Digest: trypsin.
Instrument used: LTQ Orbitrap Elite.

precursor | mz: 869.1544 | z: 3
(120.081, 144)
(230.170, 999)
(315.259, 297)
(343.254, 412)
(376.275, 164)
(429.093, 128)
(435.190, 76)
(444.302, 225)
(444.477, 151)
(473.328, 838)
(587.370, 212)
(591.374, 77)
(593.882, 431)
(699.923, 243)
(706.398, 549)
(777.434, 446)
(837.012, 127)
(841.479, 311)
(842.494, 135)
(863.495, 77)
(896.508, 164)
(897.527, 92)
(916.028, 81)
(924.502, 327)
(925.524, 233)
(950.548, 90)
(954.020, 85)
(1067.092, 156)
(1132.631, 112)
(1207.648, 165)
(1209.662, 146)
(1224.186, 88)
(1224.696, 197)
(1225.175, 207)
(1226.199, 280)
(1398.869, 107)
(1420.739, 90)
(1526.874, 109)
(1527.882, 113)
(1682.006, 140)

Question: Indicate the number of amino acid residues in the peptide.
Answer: The peptide has 17 residues.

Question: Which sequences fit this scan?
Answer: (tmt)-ITFDAFPGEPDK(tmt)ELNPK(tmt)
Confidence: 99%

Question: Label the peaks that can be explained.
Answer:
m/z 120.081: immonium F
m/z 230.170: tag ion
m/z 315.259: a1
m/z 343.254: b1
m/z 376.275: y1
m/z 435.190: TFDA internal
m/z 444.302: b2
m/z 473.328: y2
m/z 587.370: y3
m/z 591.374: b3
m/z 593.882: y6 2+
m/z 699.923: y8 2+
m/z 706.398: b4
m/z 777.434: b5
m/z 841.479: y11 2+
m/z 896.508: a6
m/z 924.502: b6
m/z 1527.882: y9

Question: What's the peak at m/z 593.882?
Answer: What appears at m/z 593.882 is y6 2+, namely the last 6 residues (KELNPK), charge 2+.

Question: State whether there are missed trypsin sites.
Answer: n = 1; after K12.